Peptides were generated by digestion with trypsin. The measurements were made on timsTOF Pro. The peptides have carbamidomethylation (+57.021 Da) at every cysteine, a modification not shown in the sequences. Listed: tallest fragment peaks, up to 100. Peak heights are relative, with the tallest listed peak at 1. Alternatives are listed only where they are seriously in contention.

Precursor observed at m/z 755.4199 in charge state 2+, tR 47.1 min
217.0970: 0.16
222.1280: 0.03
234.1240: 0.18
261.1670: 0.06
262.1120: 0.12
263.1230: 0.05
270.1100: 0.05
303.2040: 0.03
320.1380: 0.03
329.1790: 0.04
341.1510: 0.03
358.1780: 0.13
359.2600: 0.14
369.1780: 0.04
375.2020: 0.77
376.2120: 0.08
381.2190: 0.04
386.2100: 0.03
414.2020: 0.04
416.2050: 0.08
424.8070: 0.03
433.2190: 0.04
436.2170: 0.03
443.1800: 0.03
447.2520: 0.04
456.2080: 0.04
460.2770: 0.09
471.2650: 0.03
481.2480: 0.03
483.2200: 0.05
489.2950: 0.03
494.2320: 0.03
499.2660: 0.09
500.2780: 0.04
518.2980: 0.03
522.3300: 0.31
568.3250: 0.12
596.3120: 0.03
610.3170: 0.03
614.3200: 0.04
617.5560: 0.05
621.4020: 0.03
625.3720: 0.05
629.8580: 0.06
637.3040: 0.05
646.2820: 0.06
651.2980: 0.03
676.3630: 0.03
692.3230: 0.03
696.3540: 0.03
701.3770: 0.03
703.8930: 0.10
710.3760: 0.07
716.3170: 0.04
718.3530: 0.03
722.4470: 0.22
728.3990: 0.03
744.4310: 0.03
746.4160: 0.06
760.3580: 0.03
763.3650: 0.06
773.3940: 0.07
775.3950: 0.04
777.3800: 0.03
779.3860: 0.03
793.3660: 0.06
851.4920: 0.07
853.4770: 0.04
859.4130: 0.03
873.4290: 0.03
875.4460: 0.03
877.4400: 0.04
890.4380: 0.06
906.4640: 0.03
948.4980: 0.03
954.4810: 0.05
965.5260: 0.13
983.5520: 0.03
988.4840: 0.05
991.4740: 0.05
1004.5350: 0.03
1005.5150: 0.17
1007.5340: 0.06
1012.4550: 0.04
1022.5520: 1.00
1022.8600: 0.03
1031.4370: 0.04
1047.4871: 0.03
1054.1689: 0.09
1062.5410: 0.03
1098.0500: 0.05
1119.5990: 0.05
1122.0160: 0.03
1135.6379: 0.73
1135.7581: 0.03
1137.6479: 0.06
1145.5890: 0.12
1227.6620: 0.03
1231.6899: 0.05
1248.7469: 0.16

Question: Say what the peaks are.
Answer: y3 +VLK 359.2600, y4 +Y 522.3300, y5 +V 621.4020, y6 +T 722.4470, y7 +E 851.4920, y8 +N 965.5260, y9 +G 1022.5520, y10 +L 1135.6379, y10++ 568.3250, b3 +NFI 375.2020, y8-NH3 948.4980, y9-H2O 1004.5350, y9-NH3 1005.5150, y11-NH3 1231.6899, b3-NH3 358.1780, b4-NH3 471.2650, a2 234.1240, p-H2O++ 746.4160, int(LGNE) 414.2020

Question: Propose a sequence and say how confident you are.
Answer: NFILGNETVYVLK, 0.99

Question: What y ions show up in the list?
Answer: y3, y4, y5, y6, y7, y8, y9 and y10.

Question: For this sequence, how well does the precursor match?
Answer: m/z calculated: 755.4192. Resulting error: +0.9 ppm.

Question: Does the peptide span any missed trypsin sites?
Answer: Count: 0.